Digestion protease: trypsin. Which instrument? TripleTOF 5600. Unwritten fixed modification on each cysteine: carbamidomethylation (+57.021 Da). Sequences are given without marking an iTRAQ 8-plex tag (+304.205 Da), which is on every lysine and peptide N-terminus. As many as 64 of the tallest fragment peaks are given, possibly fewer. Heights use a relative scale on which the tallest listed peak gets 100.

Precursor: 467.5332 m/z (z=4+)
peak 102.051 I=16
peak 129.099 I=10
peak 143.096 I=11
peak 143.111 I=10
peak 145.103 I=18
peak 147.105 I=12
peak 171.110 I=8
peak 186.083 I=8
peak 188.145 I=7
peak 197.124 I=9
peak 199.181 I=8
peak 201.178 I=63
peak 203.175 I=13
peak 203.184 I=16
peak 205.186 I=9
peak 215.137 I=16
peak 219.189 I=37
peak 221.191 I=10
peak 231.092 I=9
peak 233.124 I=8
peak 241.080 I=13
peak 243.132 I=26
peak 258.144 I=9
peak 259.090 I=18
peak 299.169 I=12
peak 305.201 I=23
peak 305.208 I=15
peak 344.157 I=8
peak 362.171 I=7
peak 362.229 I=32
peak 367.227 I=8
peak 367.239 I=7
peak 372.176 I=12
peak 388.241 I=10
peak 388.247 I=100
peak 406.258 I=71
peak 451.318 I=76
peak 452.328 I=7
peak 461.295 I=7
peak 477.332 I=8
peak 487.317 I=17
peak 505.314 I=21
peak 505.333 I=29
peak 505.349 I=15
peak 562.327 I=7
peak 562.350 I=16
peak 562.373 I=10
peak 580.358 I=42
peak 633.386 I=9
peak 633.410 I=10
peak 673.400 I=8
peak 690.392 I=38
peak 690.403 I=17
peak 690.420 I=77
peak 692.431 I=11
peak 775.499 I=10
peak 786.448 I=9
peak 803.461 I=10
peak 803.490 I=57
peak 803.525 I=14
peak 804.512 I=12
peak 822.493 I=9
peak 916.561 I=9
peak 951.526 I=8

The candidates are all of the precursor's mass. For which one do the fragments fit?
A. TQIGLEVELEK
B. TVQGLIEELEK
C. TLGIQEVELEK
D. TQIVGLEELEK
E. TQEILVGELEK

Choice B (TVQGLIEELEK). Matched b and y ions by option: 4 for A, 10 for B, 4 for C, 7 for D and 4 for E.

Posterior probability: 99%
Fragment matches: y1 (451.32), y2 (580.36), y4 (822.49), y5 (951.53), b1 (406.26), b2 (505.33), b3 (633.39), b4 (690.40), b5 (803.49), b6 (916.56), y2-H2O (562.35), b2-H2O (487.32), a2 (477.33), a5 (775.50), internal-QGL (299.17), internal-IEE (372.18)